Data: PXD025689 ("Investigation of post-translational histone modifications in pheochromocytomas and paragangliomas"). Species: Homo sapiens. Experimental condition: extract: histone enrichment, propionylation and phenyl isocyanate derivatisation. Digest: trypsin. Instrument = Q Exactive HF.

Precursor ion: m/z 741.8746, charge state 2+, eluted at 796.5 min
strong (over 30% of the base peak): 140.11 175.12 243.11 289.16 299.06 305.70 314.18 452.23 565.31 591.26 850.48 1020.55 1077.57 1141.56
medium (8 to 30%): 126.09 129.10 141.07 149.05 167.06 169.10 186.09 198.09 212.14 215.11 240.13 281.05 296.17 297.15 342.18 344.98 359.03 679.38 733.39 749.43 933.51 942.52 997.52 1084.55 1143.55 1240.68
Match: GGAGVGSM[+15.9949]TK[+56.0262]IYGGR
Assignment confidence: fairly high
Modifications: oxidation on M8 and propionylation on K10; Chemical formula: C62H103N19O21S; Theoretical neutral mass: 1481.7297 Da; Precursor error: +3.4 ppm; Intensity explained: 62%; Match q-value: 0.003; Source protein: Small ribosomal subunit protein eS19 (RPS19, P39019); Location: 68-82; Species: Homo sapiens; Measured neutral mass: 1481.735 Da; Order taken from the database: G1-A3
Assigned peaks:
175.12,y1
186.09,b3
215.11,y2-NH3
243.11,b4
289.16,y3
314.18,a5
342.18,b5
452.23,y4
565.31,y5
749.43,y6
850.48,y7
933.51,y8-CH4SO
997.52,y8
1020.55,y9-CH4SO
1077.57,y10-CH4SO
1084.55,y9
1141.56,y10